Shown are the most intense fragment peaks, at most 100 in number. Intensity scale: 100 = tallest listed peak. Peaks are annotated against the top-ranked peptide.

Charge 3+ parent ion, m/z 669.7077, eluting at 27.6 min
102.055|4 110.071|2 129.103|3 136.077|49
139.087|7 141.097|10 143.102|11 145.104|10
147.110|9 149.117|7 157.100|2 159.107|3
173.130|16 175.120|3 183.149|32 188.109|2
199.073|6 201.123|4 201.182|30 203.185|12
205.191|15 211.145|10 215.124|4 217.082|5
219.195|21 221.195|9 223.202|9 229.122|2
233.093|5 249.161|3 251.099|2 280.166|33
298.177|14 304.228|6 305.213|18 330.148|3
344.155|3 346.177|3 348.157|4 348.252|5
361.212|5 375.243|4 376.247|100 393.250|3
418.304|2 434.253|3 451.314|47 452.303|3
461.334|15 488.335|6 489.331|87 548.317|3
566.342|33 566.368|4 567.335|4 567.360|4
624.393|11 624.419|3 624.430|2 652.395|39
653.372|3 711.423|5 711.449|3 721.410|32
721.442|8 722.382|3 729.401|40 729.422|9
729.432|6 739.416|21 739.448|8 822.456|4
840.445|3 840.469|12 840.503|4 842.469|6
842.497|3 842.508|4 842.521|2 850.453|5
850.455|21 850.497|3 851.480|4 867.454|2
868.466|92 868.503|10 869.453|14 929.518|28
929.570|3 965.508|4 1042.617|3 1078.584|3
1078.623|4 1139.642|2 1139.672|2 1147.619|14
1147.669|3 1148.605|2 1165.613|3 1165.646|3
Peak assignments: y1 (451.314) | y2 (566.342) | y3 (729.401) | y4 (842.497) | y5 (929.518) | y6 (1042.617) | y7 (1139.672) | b1 (376.247) | b2 (489.331) | b3 (652.395) | b4 (739.416) | b5 (868.466) | b6 (965.508) | b7 (1078.623) | b8 (1165.646) | b4-18 (721.410) | b5-18 (850.455) | b8-18 (1147.619) | a1 (348.252) | a2 (461.334) | a3 (624.393) | a5 (840.469) | int IS (201.123) | int SE (217.082) | int YS-18 (233.093) | int YS (251.099) | int PIS-18 (280.166) | int PIS (298.177) | immonium E (102.055) | immonium Y (136.077) | tag ion (305.213)
Likeliest peptide: [iTRAQ8plex]-ALYSEPISLYDK[iTRAQ8plex] (prob. 0.99)
Modifications: an iTRAQ 8-plex tag on the N-terminus and an iTRAQ 8-plex tag on K12 | Molecular formula: C79[13C]14H147N19[15N]2O27 | Mass error: -8.6 ppm | Cleavages seen: 11 of 11 | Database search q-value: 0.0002 | Stretches of unproven order: none

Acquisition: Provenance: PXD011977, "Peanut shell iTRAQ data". The sample was prepared from Arachis hypogaea. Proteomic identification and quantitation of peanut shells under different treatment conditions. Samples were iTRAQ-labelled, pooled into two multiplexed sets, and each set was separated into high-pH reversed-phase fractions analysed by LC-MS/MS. Sample details: run type: fraction series; material: shell; extract: high-pH reversed-phase peptide fraction; itraq channels: mixed treatment conditions. The protease here was trypsin. Instrument used: TripleTOF 5600.